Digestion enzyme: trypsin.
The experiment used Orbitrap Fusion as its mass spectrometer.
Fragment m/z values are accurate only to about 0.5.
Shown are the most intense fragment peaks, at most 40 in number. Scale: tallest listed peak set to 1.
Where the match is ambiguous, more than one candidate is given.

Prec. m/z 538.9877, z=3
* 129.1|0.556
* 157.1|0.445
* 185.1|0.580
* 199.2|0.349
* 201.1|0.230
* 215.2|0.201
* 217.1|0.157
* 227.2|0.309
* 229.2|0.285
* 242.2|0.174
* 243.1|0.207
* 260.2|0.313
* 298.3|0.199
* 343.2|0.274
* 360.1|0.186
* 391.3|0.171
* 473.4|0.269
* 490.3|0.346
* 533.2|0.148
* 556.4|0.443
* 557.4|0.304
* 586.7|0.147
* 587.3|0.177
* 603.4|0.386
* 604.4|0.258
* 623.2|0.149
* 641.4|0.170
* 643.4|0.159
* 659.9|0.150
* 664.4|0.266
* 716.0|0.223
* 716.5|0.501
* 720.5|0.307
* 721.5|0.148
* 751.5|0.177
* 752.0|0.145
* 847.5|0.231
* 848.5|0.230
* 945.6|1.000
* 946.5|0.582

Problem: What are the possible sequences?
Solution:
1. LALLMKPALSSMALR (very high, 99%)

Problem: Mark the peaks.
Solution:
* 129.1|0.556 [unassigned]
* 157.1|0.445 [a2 or y1-18]
* 185.1|0.580 [b2]
* 199.2|0.349 [unassigned]
* 201.1|0.230 [unassigned]
* 215.2|0.201 [unassigned]
* 217.1|0.157 [unassigned]
* 227.2|0.309 [unassigned]
* 229.2|0.285 [unassigned]
* 242.2|0.174 [unassigned]
* 243.1|0.207 [unassigned]
* 260.2|0.313 [unassigned]
* 298.3|0.199 [b3]
* 343.2|0.274 [unassigned]
* 360.1|0.186 [unassigned]
* 391.3|0.171 [unassigned]
* 473.4|0.269 [y9^2]
* 490.3|0.346 [y4]
* 533.2|0.148 [p-18^3]
* 556.4|0.443 [unassigned]
* 557.4|0.304 [unassigned]
* 586.7|0.147 [unassigned]
* 587.3|0.177 [unassigned]
* 603.4|0.386 [unassigned]
* 604.4|0.258 [unassigned]
* 623.2|0.149 [unassigned]
* 641.4|0.170 [unassigned]
* 643.4|0.159 [unassigned]
* 659.9|0.150 [y12^2]
* 664.4|0.266 [y6]
* 716.0|0.223 [y13^2]
* 716.5|0.501 [unassigned]
* 720.5|0.307 [unassigned]
* 721.5|0.148 [unassigned]
* 751.5|0.177 [y14^2]
* 752.0|0.145 [unassigned]
* 847.5|0.231 [unassigned]
* 848.5|0.230 [unassigned]
* 945.6|1.000 [y9]
* 946.5|0.582 [y9 13C]

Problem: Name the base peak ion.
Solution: The ion y9 accounts for m/z 945.6: the last 9 residues (PALSSMALR), charge 1+.